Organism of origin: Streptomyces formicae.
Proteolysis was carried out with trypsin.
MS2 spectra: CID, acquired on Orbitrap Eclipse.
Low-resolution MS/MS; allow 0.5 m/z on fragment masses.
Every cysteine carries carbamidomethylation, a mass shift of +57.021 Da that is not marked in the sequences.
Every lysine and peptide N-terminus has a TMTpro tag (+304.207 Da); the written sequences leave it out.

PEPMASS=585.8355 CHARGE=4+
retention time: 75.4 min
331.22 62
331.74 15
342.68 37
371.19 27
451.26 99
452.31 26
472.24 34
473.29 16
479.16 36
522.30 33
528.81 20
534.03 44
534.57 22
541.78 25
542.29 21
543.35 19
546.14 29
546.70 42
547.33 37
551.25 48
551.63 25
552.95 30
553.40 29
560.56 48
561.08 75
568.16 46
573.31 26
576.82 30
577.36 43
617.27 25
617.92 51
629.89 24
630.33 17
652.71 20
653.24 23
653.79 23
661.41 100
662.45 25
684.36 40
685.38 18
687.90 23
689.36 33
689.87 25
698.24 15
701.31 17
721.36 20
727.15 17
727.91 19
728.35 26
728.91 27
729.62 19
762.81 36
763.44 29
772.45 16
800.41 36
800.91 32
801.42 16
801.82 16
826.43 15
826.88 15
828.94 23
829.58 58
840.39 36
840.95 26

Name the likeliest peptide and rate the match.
{"IEHGPEDLVTFHPIK": "99%"}

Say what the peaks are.
342.68 (b3^2) | 371.19 (b4^2) | 451.26 (y1) | 452.31 (y1 13C) | 541.78 (b7^2) | 547.33 (b2) | 573.31 (y7^2) | 629.89 (y8^2) | 661.41 (y3) | 662.45 (y3 13C) | 684.36 (b3) | 685.38 (b3 13C) | 698.24 (b10^2) | 800.41 (y11^2) | 828.94 (y12^2) | 840.39 (b12^2)